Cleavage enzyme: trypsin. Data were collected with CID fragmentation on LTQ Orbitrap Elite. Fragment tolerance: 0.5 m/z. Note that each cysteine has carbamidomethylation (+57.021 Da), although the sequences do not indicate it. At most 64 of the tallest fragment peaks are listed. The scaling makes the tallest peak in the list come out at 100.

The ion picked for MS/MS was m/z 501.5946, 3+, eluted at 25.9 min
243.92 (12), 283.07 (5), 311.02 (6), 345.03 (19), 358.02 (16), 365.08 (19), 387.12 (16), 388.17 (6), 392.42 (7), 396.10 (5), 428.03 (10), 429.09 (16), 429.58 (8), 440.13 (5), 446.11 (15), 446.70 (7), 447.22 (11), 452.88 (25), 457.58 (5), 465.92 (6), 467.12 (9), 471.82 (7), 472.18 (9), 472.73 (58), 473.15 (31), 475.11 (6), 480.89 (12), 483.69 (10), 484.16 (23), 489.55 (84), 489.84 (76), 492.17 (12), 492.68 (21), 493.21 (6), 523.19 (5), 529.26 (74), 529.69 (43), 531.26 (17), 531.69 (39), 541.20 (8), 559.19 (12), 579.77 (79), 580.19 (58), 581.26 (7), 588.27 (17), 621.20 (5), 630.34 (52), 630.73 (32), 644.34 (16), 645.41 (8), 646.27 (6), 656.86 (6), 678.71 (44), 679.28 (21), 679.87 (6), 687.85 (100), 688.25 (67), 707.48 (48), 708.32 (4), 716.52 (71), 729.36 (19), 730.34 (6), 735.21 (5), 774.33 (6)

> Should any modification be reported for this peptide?
No, there is none to report.

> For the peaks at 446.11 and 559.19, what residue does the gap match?
Gap 113.08: leucine or isoleucine (L/I), residue mass 113.08.

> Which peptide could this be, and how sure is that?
{"AGDTTISKPEDIAGK": "confident, 99%"}

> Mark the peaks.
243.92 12 b3
283.07 5 n/a
311.02 6 n/a
345.03 19 b4
358.02 16 n/a
365.08 19 y7(2+)
387.12 16 y11(3+)
388.17 6 n/a
392.42 7 n/a
396.10 5 n/a
428.03 10 n/a
429.09 16 n/a
429.58 8 n/a
440.13 5 n/a
446.11 15 b5
446.70 7 n/a
447.22 11 n/a
452.88 25 n/a
457.58 5 n/a
465.92 6 n/a
467.12 9 n/a
471.82 7 n/a
472.18 9 n/a
472.73 58 y9(2+)
473.15 31 n/a
475.11 6 n/a
480.89 12 n/a
483.69 10 n/a
484.16 23 n/a
489.55 84 n/a
489.84 76 n/a
492.17 12 n/a
492.68 21 n/a
493.21 6 n/a
523.19 5 n/a
529.26 74 y10(2+)
529.69 43 n/a
531.26 17 a6
531.69 39 n/a
541.20 8 b6-18
559.19 12 b6
579.77 79 y11(2+)
580.19 58 n/a
581.26 7 n/a
588.27 17 n/a
621.20 5 n/a
630.34 52 y12(2+)
630.73 32 n/a
644.34 16 n/a
645.41 8 n/a
646.27 6 n/a
656.86 6 n/a
678.71 44 b14(2+)
679.28 21 n/a
679.87 6 n/a
687.85 100 y13(2+)
688.25 67 n/a
707.48 48 n/a
708.32 4 n/a
716.52 71 y14(2+)
729.36 19 y7
730.34 6 y7 iso1
735.21 5 n/a
774.33 6 b8

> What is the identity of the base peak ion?
Identity of m/z 687.85: y13(2+) - the last 13 residues (DTTISKPEDIAGK), charge 2+.

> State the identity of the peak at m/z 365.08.
At m/z 365.08 the ion is y7(2+), which denotes the last 7 residues (PEDIAGK), charge 2+.